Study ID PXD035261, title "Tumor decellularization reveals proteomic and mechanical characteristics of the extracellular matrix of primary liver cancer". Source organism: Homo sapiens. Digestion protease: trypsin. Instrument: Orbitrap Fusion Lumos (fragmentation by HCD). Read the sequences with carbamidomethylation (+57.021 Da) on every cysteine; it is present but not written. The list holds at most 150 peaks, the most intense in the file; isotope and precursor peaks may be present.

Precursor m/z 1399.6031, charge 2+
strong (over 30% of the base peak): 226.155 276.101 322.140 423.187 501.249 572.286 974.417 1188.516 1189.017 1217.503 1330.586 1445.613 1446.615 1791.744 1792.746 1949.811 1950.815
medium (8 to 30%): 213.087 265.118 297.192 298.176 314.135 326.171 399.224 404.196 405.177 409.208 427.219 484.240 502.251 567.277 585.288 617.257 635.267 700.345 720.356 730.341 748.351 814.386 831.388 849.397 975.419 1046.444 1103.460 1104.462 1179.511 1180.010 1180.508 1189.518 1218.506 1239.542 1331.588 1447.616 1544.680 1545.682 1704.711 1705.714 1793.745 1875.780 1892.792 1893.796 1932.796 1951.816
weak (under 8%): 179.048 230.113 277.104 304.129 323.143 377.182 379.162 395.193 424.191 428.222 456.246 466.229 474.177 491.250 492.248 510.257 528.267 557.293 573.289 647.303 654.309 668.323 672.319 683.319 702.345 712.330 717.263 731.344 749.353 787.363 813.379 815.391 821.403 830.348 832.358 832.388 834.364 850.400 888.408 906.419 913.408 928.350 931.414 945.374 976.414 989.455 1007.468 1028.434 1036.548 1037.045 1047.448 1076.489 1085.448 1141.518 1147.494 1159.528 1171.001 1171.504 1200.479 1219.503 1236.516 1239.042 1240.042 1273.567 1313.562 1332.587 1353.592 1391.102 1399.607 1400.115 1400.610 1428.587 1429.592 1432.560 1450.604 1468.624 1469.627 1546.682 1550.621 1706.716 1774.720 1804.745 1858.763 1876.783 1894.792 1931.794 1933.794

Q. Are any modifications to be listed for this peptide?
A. Negative.

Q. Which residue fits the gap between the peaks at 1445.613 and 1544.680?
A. The residue matching the gap of 99.067 is valine (V), residue mass 99.068.

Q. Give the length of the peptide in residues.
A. Residues: 25.

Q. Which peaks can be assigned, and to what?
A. y1 at 179.05; y2 at 276.10; y3 at 404.20; y4 at 501.25; y5 at 572.29; y6 at 700.35; y7 at 814.39; y8 at 974.42; y9 at 1103.46; y10 at 1217.50; y11 at 1330.59; y12 at 1445.61; y13 at 1544.68; y14 at 1704.71; y15 at 1791.74; y16 at 1892.79; y17 at 1949.81; y21^2+ at 1188.52; y22^2+ at 1239.04; b3 at 322.14; b4 at 423.19; b6 at 635.27; b7 at 748.35; b8 at 849.40; b9 at 906.42; b10 at 1007.47; b13 at 1353.59; b14 at 1468.62; y6-17 at 683.32; y9-18 at 1085.45; y10-17 at 1200.48; y11-17 at 1313.56; y12-17 at 1428.59; y15-17 at 1774.72; y16-17 at 1875.78; y17-18 at 1931.79; y17-17 at 1932.80; y21-18^2+ at 1179.51; y21-17^2+ at 1180.01; b3-18 at 304.13; b4-18 at 405.18; b6-18 at 617.26; b7-18 at 730.34; b8-18 at 831.39; b9-18 at 888.41; b10-18 at 989.46; b11-18 at 1076.49; b12-18 at 1236.52; b14-18 at 1450.60; a4 at 395.19; a7 at 720.36; a8 at 821.40; precursor-17^2+ at 1391.10; precursor^2+ at 1399.61; internal PD at 213.09; internal PK at 226.16; internal YT at 265.12; internal APK at 297.19; internal TPD at 314.14; internal PDI at 326.17; internal TPDI at 427.22; internal CNQA at 474.18; internal PDITG at 484.24; internal PDITGT at 585.29; y2 M+1 at 277.10; b3 M+1 at 323.14; b4 M+1 at 424.19; internal TPDI M+1 at 428.22; y4 M+1 at 502.25; y5 M+1 at 573.29; b7-18 M+1 at 731.34; b7 M+1 at 749.35; y7 M+1 at 815.39; b8-18 M+1 at 832.39; b8 M+1 at 850.40; y8 M+1 at 975.42; y8 M+2 at 976.41; y9 M+1 at 1104.46; y21-17^2+ M+1 at 1180.51; y21^2+ M+1 at 1189.02; y21^2+ M+2 at 1189.52; y10 M+1 at 1218.51; y10 M+2 at 1219.50; y22^2+ M+1 at 1239.54; y22^2+ M+2 at 1240.04; y11 M+1 at 1331.59; y11 M+2 at 1332.59; precursor^2+ M+1 at 1400.12; precursor^2+ M+2 at 1400.61; y12-17 M+1 at 1429.59; y12 M+1 at 1446.62; y12 M+2 at 1447.62; b14 M+1 at 1469.63; y13 M+1 at 1545.68; y13 M+2 at 1546.68; y14 M+1 at 1705.71; y14 M+2 at 1706.72; y15 M+1 at 1792.75; y15 M+2 at 1793.75; y16-17 M+1 at 1876.78; y16 M+1 at 1893.80; y16 M+2 at 1894.79; y17-17 M+1 at 1933.79; y17 M+1 at 1950.82; y17 M+2 at 1951.82

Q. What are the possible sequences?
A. {"TGYTPDITGTSCVDLNECNQAPKPC": "99%"}